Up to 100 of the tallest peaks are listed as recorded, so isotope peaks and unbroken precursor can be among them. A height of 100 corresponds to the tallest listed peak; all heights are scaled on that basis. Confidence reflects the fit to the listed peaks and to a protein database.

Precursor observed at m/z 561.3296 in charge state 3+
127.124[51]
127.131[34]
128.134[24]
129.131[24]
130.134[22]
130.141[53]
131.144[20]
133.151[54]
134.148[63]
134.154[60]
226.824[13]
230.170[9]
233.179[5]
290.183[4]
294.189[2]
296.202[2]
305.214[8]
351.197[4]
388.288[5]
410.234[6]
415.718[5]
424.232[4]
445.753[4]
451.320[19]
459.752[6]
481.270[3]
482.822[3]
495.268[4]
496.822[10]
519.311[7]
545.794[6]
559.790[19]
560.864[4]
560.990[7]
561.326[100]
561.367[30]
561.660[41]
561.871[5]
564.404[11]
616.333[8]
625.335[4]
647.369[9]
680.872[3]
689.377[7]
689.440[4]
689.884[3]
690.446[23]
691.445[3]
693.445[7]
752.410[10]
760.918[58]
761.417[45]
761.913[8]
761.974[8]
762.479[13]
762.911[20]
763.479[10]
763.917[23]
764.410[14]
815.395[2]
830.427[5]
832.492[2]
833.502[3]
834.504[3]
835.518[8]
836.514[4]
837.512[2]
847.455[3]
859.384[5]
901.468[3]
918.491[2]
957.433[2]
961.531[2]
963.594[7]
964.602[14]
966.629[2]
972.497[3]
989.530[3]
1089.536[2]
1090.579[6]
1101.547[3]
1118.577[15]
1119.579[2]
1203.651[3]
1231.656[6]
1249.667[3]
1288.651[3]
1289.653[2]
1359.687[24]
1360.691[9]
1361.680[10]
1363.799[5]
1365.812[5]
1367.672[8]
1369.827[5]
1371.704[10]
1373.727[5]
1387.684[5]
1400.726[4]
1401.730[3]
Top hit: [TMTpro]-REQEAAELK[TMTpro]
Estimated confidence: 99%
Modifications: a TMTpro tag on the N-terminus and a TMTpro tag on K9
Formula: C60[13C]14H126N16[15N]4O23
Monoisotopic mass: 1680.9656 Da
Share of listed intensity explained: 56%
Cleavages seen: 5 of 8
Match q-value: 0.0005
Stretches of unproven order: R1-E4
Fragment ions: 127.124 is reporter | 127.131 is reporter | 128.134 is reporter | 129.131 is reporter | 130.134 is reporter | 130.141 is reporter | 131.144 is reporter | 133.151 is reporter | 134.148 is reporter | 134.154 is reporter | 305.214 is cleaved tag | 351.197 is b3-NH3²⁺ | 415.718 is b4-NH3²⁺ | 424.232 is b4²⁺ | 451.320 is y1 | 459.752 is b5²⁺ | 495.268 is b6²⁺ | 561.326 is parent³⁺ | 561.660 is parent³⁺ isotope | 564.404 is y2 | 616.333 is b8²⁺ | 693.445 is y3 | 830.427 is b4-NH3 | 835.518 is y5 | 836.514 is y5 isotope | 837.512 is y5 2nd isotope | 847.455 is b4 | 901.468 is b5-NH3 | 918.491 is b5 | 961.531 is a6 | 972.497 is b6-NH3 | 989.530 is b6 | 1090.579 is a7 | 1101.547 is b7-NH3 | 1118.577 is b7 | 1119.579 is b7 isotope | 1203.651 is y8-H2O | 1231.656 is b8

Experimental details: For digestion, trypsin was used. The mass spectrometer was Orbitrap Fusion Lumos.